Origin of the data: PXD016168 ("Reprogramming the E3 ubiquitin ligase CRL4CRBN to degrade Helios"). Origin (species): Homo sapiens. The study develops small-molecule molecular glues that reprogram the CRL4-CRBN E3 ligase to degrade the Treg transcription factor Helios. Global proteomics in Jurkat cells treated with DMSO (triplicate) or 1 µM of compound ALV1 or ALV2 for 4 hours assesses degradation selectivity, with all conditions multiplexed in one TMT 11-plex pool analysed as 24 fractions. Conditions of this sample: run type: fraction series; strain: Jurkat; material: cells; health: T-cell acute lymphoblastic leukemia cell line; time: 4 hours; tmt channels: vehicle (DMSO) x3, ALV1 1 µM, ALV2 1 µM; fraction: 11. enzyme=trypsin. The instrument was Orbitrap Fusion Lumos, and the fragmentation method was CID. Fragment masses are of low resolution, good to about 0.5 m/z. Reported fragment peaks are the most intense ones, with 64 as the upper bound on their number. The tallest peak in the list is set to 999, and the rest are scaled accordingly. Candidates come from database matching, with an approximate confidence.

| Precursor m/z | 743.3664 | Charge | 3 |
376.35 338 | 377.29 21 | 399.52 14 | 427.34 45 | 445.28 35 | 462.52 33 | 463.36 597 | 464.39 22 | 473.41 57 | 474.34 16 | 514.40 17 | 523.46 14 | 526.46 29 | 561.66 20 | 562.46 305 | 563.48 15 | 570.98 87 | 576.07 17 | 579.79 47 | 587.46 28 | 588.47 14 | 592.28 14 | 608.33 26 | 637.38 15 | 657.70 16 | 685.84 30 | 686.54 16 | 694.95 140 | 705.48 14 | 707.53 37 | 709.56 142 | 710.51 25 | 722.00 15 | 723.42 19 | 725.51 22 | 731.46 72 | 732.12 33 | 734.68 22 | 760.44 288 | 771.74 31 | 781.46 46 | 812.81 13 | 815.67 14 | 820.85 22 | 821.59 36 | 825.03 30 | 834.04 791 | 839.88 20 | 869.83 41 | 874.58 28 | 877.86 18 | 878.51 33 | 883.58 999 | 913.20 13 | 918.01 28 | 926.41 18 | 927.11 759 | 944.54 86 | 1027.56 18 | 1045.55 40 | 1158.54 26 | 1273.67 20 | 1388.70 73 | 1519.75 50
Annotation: 376.35 [y1+] | 463.36 [y2+] | 562.46 [y3+] | 709.56 [y4+] | 781.46 [b5+] | 944.54 [b6+] | 1045.55 [b7+] | 1158.54 [b8+] | 579.79 [b8++] | 1273.67 [b9+] | 1388.70 [b10+] | 694.95 [b10++] | 1519.75 [b11+] | 760.44 [b11++] | 834.04 [b12++] | 883.58 [b13++] | 927.11 [b14++] | 570.98 [b8-H2O++] | 685.84 [b10-H2O++] | 825.03 [b12-H2O++] | 874.58 [b13-H2O++] | 918.01 [b14-H2O++] | 377.29 [y1+ M+1] | 464.39 [y2+ M+1] | 563.48 [y3+ M+1] | 710.51 [y4+ M+1]
Peptide: [TMT6plex]-TDGDYYTLDDMFVSK[TMT6plex]
Reliability: secure, 99%
Other candidates: none close
Mods: a TMT 6/10/11-plex tag on the N-terminus and a TMT 6/10/11-plex tag on K15
Elemental formula: C94[13C]8H152N18[15N]2O33S
Error: +0.6 ppm
Intensity explained: 84%
Bonds covered: 10 of 14
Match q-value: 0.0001
Precursor neutral mass: 2227.077 Da